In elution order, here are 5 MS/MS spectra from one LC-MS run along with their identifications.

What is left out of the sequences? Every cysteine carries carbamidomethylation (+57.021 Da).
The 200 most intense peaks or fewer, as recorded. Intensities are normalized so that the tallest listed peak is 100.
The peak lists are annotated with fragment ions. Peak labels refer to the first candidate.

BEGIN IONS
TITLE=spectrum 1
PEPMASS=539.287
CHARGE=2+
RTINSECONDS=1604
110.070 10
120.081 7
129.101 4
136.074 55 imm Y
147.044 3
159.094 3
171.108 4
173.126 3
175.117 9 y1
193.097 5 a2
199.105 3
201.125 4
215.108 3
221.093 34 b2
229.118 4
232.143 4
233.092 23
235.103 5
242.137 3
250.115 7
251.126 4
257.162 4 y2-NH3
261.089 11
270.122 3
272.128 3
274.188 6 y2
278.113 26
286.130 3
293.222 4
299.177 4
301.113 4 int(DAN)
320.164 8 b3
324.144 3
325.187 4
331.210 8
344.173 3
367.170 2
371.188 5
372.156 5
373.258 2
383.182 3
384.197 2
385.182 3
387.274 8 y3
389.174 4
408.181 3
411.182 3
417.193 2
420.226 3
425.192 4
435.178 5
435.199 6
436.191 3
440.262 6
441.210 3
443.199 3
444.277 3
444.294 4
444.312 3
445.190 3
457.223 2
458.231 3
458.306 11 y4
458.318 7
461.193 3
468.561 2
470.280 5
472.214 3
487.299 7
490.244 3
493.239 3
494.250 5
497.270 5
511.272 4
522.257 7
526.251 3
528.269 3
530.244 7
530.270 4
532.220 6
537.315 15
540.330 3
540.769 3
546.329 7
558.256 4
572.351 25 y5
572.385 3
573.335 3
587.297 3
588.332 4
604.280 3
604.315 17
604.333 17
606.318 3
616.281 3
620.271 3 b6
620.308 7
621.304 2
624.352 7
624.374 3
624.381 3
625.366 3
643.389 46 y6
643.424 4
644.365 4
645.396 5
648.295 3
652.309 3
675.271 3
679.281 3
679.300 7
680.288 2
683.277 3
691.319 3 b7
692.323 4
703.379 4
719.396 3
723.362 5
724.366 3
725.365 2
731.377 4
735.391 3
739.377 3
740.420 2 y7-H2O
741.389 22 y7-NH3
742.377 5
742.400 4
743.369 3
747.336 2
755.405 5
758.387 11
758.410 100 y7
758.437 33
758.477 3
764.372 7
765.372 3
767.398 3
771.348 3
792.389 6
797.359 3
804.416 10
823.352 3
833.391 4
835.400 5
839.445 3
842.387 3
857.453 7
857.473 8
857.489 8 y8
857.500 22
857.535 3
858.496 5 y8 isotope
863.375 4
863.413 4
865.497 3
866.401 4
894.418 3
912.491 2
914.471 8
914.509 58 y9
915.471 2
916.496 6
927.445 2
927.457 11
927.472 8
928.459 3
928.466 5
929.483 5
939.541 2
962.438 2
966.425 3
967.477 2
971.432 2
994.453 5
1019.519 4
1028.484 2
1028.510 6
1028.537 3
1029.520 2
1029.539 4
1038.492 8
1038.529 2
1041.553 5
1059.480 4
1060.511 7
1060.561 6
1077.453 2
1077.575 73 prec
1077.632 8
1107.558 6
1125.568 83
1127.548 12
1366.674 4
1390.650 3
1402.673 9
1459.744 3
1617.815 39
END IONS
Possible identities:
#1 YGVDANAIVR: 0.99

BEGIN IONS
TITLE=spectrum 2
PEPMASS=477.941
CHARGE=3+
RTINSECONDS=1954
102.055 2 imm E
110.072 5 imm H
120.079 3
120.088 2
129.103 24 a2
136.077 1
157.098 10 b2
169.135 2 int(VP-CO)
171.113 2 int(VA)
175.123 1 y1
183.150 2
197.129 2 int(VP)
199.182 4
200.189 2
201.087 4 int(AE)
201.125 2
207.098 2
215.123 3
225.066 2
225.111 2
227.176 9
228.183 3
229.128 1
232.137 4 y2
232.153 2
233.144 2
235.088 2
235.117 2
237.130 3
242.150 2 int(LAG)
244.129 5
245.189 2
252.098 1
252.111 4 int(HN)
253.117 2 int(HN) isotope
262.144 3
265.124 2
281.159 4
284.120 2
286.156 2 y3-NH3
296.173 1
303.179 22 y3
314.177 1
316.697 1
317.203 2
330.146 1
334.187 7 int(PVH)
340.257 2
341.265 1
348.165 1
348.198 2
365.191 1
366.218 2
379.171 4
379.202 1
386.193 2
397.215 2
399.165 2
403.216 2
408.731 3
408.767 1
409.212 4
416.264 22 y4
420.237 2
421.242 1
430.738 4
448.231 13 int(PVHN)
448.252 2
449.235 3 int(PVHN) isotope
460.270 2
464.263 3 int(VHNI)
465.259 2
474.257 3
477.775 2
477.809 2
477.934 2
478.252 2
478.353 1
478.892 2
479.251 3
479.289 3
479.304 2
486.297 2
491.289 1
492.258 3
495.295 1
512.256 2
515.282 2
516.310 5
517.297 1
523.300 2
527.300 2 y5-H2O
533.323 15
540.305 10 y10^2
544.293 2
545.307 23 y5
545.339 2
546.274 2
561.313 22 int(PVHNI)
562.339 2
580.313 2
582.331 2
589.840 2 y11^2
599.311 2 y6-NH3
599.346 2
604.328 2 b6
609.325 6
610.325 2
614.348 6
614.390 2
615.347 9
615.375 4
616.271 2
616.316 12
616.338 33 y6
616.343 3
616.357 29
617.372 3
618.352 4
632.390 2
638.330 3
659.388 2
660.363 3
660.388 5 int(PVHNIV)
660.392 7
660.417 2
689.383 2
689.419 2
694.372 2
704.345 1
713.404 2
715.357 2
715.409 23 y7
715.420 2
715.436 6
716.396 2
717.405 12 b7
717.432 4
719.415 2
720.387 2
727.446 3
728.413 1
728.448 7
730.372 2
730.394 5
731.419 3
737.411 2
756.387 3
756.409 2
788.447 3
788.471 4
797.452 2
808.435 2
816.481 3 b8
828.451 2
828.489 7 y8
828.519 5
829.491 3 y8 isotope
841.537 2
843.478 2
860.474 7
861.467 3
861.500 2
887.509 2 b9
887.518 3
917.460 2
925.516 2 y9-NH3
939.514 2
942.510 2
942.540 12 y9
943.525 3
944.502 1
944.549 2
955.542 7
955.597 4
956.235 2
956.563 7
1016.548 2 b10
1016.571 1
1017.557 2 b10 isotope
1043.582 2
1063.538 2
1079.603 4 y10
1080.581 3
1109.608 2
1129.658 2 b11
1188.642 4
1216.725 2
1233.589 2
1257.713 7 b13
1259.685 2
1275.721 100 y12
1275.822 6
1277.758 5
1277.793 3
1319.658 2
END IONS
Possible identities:
#1 GVPVHNIVAELAGR: 0.99

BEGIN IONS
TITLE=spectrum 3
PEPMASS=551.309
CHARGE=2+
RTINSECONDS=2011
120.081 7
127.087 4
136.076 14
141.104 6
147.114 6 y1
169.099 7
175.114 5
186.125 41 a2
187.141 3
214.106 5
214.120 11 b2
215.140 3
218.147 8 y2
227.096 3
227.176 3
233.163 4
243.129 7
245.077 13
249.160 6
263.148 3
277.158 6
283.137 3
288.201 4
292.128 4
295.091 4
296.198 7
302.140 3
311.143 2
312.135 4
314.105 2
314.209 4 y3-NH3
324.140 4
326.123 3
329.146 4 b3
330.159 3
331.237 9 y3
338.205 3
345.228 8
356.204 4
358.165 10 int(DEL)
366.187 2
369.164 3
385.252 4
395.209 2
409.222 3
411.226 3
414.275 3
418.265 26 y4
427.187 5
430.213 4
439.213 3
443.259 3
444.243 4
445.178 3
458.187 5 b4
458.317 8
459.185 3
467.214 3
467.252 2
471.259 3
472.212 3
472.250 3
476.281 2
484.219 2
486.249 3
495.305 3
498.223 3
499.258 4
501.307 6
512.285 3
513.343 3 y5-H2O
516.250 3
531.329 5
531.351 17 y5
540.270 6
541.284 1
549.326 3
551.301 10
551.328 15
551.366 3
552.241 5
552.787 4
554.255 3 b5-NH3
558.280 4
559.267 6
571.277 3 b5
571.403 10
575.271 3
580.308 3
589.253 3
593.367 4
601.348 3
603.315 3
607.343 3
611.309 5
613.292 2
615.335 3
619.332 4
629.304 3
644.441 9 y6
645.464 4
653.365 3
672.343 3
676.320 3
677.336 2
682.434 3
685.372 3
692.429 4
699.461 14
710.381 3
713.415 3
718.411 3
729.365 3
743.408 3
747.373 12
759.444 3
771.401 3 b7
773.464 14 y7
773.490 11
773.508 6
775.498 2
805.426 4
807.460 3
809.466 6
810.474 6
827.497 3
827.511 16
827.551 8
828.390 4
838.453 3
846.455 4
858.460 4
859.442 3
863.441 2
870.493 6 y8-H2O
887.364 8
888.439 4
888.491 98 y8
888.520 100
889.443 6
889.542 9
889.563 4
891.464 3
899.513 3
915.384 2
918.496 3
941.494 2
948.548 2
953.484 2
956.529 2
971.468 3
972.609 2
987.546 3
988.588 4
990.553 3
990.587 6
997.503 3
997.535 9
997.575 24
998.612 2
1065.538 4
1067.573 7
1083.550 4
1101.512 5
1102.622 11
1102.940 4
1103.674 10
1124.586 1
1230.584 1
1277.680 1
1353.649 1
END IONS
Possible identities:
#1 NVDELISLAK: 0.99

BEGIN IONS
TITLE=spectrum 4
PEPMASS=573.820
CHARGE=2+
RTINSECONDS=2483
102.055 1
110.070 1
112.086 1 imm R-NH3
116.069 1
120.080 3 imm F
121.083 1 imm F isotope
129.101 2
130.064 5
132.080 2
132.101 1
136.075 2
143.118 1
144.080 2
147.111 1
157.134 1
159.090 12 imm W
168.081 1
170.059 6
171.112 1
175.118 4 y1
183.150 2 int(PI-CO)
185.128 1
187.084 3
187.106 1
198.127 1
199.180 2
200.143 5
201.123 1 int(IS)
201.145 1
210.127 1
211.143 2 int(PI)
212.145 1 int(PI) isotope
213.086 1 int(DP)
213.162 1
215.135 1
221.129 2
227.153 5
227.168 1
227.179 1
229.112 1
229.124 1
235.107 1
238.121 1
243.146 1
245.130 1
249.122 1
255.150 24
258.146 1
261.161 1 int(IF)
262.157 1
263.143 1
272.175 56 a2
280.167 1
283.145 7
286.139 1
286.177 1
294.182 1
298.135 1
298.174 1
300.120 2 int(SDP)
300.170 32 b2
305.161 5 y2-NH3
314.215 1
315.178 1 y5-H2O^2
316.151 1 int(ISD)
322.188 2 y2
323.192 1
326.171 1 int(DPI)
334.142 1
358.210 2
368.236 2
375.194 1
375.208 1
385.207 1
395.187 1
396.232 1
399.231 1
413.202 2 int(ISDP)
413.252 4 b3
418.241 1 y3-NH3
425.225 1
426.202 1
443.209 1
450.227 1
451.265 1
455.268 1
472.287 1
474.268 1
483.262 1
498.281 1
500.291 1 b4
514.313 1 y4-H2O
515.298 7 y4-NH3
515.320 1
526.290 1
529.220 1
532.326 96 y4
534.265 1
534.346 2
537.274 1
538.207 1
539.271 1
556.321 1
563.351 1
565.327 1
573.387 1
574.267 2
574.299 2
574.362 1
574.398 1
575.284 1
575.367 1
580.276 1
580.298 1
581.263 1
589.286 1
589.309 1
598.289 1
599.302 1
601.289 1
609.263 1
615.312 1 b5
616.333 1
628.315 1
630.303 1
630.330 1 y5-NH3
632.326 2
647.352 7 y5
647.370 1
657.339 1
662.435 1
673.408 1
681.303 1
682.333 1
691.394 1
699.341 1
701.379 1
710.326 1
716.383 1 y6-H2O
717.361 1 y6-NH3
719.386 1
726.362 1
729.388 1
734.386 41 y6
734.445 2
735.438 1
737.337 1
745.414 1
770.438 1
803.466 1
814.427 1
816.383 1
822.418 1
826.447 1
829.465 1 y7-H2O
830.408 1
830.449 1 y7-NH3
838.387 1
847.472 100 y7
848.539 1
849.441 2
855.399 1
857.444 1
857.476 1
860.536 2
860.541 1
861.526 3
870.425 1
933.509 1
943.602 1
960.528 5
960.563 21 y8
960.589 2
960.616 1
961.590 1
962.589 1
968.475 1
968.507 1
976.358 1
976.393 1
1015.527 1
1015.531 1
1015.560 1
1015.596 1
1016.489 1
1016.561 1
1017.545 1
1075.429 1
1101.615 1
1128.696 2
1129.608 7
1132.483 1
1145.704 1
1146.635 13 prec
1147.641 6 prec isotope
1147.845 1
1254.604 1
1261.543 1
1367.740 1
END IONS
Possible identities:
#1 WLISDPIFR: 0.99

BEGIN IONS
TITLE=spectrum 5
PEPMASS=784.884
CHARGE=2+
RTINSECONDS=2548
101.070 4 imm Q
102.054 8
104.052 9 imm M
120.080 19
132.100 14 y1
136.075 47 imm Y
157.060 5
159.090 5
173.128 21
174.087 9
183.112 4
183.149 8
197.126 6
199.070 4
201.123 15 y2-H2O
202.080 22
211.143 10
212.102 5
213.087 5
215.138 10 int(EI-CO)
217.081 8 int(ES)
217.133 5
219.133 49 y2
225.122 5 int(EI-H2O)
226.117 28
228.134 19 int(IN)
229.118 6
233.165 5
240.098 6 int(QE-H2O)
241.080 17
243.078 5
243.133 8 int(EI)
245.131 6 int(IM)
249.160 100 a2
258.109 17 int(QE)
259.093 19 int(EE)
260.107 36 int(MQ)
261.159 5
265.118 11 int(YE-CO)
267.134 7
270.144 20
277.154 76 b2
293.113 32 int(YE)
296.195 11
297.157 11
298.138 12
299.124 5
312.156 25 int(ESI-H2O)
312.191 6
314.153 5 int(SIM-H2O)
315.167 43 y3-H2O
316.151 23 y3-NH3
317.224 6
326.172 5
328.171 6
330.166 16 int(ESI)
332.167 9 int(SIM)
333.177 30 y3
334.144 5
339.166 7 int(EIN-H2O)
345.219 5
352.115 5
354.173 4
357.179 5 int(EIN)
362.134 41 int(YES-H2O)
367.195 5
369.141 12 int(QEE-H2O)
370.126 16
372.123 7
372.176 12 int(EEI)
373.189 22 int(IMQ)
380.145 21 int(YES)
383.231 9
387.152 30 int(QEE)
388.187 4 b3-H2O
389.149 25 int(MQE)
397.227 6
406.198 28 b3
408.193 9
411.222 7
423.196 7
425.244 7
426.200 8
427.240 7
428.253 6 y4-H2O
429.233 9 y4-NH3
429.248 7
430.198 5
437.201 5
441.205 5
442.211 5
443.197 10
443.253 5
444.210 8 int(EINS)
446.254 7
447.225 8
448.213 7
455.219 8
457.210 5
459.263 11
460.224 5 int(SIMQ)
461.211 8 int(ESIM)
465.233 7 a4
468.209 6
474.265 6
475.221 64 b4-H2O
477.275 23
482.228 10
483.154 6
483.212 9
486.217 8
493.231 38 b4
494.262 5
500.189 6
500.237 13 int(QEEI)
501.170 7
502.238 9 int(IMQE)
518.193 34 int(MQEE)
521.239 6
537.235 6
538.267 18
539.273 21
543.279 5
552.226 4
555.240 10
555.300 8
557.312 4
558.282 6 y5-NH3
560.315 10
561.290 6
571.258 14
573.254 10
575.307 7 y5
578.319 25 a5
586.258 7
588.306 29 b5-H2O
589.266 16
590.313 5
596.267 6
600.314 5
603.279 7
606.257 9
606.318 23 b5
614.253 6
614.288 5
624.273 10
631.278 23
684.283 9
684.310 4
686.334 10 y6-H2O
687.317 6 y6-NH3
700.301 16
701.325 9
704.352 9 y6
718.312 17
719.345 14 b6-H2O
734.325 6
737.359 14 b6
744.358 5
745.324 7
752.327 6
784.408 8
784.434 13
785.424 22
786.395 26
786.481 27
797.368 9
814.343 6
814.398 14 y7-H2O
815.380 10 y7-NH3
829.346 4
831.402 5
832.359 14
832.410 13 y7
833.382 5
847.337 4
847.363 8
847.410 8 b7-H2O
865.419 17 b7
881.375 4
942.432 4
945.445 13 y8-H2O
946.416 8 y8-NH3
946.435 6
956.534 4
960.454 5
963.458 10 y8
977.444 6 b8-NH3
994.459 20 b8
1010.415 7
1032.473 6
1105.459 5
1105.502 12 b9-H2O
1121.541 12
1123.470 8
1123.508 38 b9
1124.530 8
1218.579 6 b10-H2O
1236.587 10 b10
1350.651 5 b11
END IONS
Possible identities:
#1 IYESIMQEEINSI: 0.99

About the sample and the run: Sample origin: Schistosoma haematobium. Adult/egg ES from 72 h serum-free Basch culture, tegument by freeze/thaw/vortex, SEA by urea/SDS lysis; OFFGEL fractionation (24 fractions) or in-solution trypsin digest; C18 nanoLC, TripleTOF 5600 DDA (IDA, top 20). Sample conditions: strain: Egyptian strain. enzyme=trypsin. The mass spectrometer used for acquisition was TripleTOF 5600.